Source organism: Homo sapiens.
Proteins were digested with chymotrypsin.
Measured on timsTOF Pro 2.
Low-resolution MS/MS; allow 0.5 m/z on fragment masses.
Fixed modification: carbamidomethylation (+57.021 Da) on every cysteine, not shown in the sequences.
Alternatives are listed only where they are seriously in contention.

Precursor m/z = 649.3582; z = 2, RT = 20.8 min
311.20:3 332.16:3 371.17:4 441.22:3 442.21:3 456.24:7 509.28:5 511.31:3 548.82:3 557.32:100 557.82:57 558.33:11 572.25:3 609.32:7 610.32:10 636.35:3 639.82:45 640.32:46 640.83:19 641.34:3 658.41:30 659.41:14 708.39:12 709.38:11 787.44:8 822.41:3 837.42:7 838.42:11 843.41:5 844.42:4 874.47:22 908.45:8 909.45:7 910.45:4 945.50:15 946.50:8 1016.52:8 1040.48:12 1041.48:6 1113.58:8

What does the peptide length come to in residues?
It contains 13 residues.

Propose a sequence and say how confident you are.
ALPAASEPVIRSS
Posterior probability: 99%

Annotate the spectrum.
| m/z | ion |
|---|---|
| 658.41 | y6 |
| 787.44 | y7 |
| 874.47 | y8 |
| 945.50 | y9 |
| 1016.52 | y10 |
| 1113.58 | y11 |
| 557.32 | y11(2+) |
| 511.31 | b6 |
| 332.16 | y3-NH3 |
| 659.41 | y6+i |
| 946.50 | y9+i |

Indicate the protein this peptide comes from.
Reticulon-4 (RTN4, Q9NQC3), residues 191 to 203.

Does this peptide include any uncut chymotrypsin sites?
No missed cleavages.

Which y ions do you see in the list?
y6, y7, y8, y9, y10 and y11.